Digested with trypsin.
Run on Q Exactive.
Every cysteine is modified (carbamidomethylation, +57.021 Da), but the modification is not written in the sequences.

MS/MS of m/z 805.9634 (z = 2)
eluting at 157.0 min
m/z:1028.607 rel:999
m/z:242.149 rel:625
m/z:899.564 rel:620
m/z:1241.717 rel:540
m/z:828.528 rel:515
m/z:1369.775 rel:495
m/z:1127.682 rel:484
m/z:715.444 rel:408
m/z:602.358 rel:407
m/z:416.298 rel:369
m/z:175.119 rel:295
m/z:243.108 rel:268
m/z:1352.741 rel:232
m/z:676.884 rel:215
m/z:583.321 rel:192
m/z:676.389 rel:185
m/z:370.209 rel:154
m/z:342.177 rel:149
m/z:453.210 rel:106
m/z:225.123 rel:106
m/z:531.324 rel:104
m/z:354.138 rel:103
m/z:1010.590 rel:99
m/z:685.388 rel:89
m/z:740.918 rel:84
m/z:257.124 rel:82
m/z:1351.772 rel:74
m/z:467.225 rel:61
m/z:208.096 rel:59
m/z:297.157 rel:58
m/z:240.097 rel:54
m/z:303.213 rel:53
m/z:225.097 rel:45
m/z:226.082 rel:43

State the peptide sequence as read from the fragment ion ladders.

Neutral precursor mass: 1609.912 Da, from m/z 805.9634 at charge 2+.

Take water plus a proton (19.018) as the start and read the y series from the C-terminus:
y1 175.119: +156.101 = R
y2 303.213: +128.094 = K
y3 416.298: +113.085 = L/I
y4 531.324: +115.026 = D
y5 602.358: +71.034 = A
y6 715.444: +113.086 = L/I
y7 828.528: +113.084 = L/I
y8 899.564: +71.036 = A
y9 1028.607: +129.043 = E
y10 1127.682: +99.075 = V
y11 1241.717: +114.035 = N
y12 1369.775: +128.058 = Q
Spacing between the final y ion and MH+: 241.14 = tentatively L/I + Q, order unknown

b ions in order from the N-terminus, measured from a proton (1.007):
b2 242.149: +241.142 = tentatively L/I + Q, order unknown
b3 370.209: +128.060 = Q
b5 583.321: +213.112 = tentatively G + R, or N + V, order unknown

These singly charged ions give only part of the sequence: (241.142 Da)QNVEALLADLKR. Mass does not tell L from I, so L stands for either.

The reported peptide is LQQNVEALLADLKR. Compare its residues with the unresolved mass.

241.142 Da is LQ, whose residues add up to 241.143.
Total: 1609.915 Da calculated, 1609.912 Da from the precursor.

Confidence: secure, 99%
Peak identities: 175.12 [y1], 303.21 [y2], 416.30 [y3], 531.32 [y4], 602.36 [y5], 715.44 [y6], 828.53 [y7], 899.56 [y8], 1028.61 [y9], 1127.68 [y10], 1241.72 [y11], 1369.78 [y12], 685.39 [y12²⁺], 242.15 [b2], 370.21 [b3], 583.32 [b5], 1010.59 [y9-H2O], 1351.77 [y12-H2O], 1352.74 [y12-NH3], 676.39 [y12-H2O²⁺], 676.88 [y12-NH3²⁺], 225.12 [b2-NH3], 467.23 [b4-NH3], 243.11 [internal QN], 257.12 [internal QQ], 342.18 [internal QNV]